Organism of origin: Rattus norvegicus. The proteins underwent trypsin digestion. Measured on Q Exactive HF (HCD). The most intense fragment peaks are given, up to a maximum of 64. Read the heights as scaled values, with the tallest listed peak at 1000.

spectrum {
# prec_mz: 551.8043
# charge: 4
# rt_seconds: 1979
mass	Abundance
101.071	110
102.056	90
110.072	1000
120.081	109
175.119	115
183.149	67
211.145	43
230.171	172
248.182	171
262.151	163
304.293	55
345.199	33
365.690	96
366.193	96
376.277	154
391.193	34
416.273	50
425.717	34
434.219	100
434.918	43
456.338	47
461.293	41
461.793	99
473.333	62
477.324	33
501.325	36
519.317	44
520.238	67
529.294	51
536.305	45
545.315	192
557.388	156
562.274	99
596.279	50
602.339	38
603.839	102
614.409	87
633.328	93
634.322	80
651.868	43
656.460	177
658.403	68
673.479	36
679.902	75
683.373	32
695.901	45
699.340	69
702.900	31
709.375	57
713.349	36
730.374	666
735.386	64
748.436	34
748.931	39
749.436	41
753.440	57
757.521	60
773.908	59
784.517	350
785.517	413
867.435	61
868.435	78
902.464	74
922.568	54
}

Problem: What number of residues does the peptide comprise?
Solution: Length: 14 residues.

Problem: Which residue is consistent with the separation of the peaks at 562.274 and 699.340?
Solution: It works out to 137.066, which fits histidine (H) (residue mass 137.059).

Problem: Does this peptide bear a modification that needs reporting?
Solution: Yes, the following: a TMT 6/10/11-plex tag on the N-terminus, a TMT 6/10/11-plex tag on K8 and carbamidomethylation on C12.

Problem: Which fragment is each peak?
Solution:
175.119  y1+ +R
434.219  y3+ +C(cam)V
562.274  y4+ +Q
699.340  y5+ +H
602.339  y7++ +K(tmt)F
651.868  y8++ +V
434.918  y8+++
709.375  y9++ +D
773.908  y10++ +E
416.273  b2+ +(tmt)-SV
545.315  b3+ +E
658.403  b4+ +L
902.464  b6+ +ED
679.902  b8++ +VK(tmt)
753.440  b9++ +F
101.071  Q immonium
102.056  E immonium
110.072  H immonium
120.081  F immonium
230.171  cleaved tag

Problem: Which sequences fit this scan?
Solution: (tmt)-SVELEDVK(tmt)FHQC(cam)VR (confidence 99%)
Probable co-eluting peptide: (tmt)-LLTVQHPLEESR [z=3] - y2+ 262.151, y3+ 391.193, b2+ 456.338, y4+ 520.238, b3+ 557.388, b4+ 656.460, y6+ 730.374, b5+ 784.517, y7+ 867.435